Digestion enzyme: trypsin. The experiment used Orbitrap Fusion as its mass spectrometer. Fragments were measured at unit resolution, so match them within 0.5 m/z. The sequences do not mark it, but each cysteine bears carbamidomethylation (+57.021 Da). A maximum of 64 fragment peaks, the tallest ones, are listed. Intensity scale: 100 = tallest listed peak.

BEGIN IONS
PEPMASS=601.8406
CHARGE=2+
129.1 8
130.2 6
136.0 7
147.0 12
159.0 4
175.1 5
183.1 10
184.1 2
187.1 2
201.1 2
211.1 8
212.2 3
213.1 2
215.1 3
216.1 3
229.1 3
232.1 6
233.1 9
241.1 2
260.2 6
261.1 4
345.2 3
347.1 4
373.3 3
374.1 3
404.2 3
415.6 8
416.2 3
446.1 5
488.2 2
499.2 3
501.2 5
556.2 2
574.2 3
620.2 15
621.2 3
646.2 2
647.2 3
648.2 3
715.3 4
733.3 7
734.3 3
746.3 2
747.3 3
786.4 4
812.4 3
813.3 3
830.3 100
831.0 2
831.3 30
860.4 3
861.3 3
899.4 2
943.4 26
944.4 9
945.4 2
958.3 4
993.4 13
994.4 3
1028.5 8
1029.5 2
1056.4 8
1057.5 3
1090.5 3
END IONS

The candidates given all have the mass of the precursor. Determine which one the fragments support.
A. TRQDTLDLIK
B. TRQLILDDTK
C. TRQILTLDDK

The answer is A, TRQDTLDLIK.

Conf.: 99%
Fragment annotation: 830.3 b7; 943.4 b8; 147.0 y1; 944.4 b8 13C; 415.6 b7^2; 129.1 y1-18; 1056.4 b9; 260.2 y2; 501.2 b4; 715.3 b6; 813.3 b7-17; 373.3 y3; 1057.5 b9 13C; 812.4 b7-18; 241.1 b2-17; 488.2 y4